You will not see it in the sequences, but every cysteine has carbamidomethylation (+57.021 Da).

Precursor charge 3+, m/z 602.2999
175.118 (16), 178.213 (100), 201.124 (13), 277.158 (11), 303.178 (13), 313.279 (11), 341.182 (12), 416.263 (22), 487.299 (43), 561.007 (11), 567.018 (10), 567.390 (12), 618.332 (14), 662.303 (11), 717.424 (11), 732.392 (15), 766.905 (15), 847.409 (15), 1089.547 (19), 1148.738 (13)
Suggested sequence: ETGVDLTK[+114.0429]DNMALQR - 0.99
PTMs: a diglycine remnant of ubiquitin on K8 | Precursor error: -0.4 ppm | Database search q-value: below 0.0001 | Protein: Stress-70 protein, mitochondrial (HSPA9, P38646) | Neutral mass: 1803.878 Da
Peak annotations:
175.118 y1
303.178 y2
416.263 y3
487.299 y4
847.409 y7
1089.547 y8

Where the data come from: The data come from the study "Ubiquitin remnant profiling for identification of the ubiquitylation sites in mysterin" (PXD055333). The sample was sourced from Homo sapiens. Recorded for this sample: strain: HEK293T; material: cells; genotype: mysterin ATPase mutant (K2426A/K2775A) overexpression; extract: K-ε-GG ubiquitin remnant peptide enrichment. Digestion was done with trypsin. Instrument = Orbitrap Fusion Lumos; fragmentation = HCD.